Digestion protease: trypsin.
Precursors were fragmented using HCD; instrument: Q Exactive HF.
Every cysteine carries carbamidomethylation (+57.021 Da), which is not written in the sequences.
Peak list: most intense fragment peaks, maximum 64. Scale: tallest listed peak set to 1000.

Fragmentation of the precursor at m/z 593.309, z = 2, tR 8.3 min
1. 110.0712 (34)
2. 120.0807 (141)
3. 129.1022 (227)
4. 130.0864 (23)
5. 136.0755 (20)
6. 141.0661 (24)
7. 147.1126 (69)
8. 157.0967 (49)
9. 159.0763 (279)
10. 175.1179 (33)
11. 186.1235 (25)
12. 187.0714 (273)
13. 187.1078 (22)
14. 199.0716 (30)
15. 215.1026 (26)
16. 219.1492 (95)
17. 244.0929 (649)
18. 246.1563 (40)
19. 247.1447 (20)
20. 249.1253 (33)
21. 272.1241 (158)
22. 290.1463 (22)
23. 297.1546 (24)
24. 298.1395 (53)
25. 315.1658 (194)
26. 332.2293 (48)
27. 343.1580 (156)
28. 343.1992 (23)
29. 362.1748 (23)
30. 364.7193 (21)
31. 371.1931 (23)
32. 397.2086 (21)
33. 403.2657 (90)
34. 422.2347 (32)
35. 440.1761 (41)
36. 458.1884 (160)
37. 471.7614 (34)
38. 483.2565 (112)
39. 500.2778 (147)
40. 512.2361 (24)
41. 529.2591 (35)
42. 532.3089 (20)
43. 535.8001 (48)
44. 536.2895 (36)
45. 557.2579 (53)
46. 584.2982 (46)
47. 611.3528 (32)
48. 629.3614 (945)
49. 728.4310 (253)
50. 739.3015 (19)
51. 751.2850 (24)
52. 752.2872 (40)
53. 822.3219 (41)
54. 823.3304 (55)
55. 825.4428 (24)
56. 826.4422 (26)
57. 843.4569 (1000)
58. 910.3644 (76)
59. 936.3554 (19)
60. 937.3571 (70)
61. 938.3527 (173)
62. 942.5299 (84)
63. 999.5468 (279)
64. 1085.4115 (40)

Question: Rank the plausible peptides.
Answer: DAGVDVPEAGKK
Probability: 99%

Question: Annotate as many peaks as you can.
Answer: 843.46 [y8], 629.36 [y6], 244.09 [b3], 159.08 [a2], 999.55 [y10], 187.07 [b2], 728.43 [y7], 129.10 [y1-H2O], 315.17 [a4], 458.19 [b5], 272.12 [int GVD], 343.16 [b4], 500.28 [y10++], 483.26 [int PEAGK], 403.27 [y4], 942.53 [y9], 147.11 [y1], 298.14 [int PEA], 557.26 [b6], 157.10 [int GV], 332.23 [y3], 535.80 [y11++], 584.30 [precursor-H2O++], 440.18 [b5-H2O], 529.26 [a6], 471.76 [y9++], 611.35 [y6-H2O], 422.23 [y8++], 215.10 [int VD], 186.12 [int GK], 825.44 [y8-H2O], 130.09 [y1-NH3], 371.19 [int GVDV], 187.11 [int VD-CO], 397.21 [int VPEA], 364.72 [y7++], 532.31 [y5]

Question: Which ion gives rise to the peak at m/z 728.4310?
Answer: The signal at m/z 728.4310 is annotated y7: the last 7 residues (VPEAGKK), charge 1+.

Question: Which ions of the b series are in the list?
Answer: b2, b3, b4, b5 and b6.

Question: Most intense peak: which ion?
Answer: Ion y8 is the peak at m/z 843.4569: the last 8 residues (DVPEAGKK), charge 1+.

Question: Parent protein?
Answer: Endoplasmic reticulum transmembrane protein (F2P81_011380, A0A6A4SVE5), residues 194 to 205; the same sequence is also encoded elsewhere (other genes: 2).